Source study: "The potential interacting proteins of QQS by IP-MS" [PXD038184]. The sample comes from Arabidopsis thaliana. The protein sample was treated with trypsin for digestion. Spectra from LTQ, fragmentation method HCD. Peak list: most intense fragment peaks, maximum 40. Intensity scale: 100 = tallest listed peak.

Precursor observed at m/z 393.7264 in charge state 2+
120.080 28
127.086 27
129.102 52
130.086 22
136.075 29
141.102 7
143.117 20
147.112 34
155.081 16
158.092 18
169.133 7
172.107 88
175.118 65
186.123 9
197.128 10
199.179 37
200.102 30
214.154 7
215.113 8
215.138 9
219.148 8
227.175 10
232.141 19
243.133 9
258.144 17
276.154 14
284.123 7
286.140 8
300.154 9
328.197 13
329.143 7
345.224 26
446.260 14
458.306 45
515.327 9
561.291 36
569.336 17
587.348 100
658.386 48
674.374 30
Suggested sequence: [Carbamidomethyl]-AAEILGR
P(correct): 0.90
Modifications: carbamidomethylation on the N-terminus
Molecular formula: C33H59N11O11
Calculated monoisotopic mass: 785.4396 Da
Share of listed intensity explained: 57%
Backbone bonds with an ion: 6 of 6
Neutral mass: 785.438 Da
Residues the ladder does not order: none
Peaks accounted for:
587.348  y5
172.107  a2
175.118  y1
658.386  y6
458.306  y4
199.179  internal-IL-CO
200.102  b2
345.224  y3
232.141  y2
158.092  y1-NH3
569.336  y5-H2O
328.197  y3-NH3
227.175  internal-IL
243.133  internal-EI
215.138  internal-EI-CO
215.113  y2-NH3
329.143  b3